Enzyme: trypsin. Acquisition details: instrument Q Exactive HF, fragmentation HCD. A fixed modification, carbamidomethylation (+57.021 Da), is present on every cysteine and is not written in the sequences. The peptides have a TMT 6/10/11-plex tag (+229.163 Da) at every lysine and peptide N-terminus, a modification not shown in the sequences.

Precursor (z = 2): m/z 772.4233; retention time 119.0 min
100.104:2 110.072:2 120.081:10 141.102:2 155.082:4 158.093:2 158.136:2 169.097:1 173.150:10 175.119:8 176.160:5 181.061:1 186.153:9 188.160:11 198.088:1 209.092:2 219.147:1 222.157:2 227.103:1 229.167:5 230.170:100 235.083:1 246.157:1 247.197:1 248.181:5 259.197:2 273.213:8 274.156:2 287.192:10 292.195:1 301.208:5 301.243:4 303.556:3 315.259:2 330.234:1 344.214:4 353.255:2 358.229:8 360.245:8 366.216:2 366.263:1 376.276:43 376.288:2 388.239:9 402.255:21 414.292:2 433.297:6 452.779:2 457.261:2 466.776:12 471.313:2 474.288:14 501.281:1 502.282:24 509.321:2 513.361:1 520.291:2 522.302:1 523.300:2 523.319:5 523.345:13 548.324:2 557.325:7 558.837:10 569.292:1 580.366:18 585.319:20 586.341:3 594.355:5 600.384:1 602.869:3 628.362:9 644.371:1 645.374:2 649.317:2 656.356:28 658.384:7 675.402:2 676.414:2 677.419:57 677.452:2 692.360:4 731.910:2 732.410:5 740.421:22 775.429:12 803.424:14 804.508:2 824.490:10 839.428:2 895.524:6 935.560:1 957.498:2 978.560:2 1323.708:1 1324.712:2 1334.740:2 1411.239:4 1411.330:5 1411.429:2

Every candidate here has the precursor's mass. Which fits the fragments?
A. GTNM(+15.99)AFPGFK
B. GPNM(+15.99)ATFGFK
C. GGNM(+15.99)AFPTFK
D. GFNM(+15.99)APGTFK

A
Matched b and y ions per candidate: 10 for A, 4 for B, 4 for C and 3 for D.

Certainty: very strong, 99%
Peak labels: imm. F = 120.08, intact tag = 230.17, a1 = 259.20, b1 = 287.19, a2 = 360.25, y1 = 376.28, b2 = 388.24, a3 = 474.29, b3 = 502.28, y2 = 523.35, y3 = 580.37, b4-CH4SO = 585.32, b4 = 649.32, b5-CH4SO = 656.36, y4 = 677.42, p-CH4SO^2 = 740.42, b6-CH4SO = 803.42, y5 = 824.49, y6 = 895.52, b8-CH4SO = 957.50, y7-CH4SO = 978.56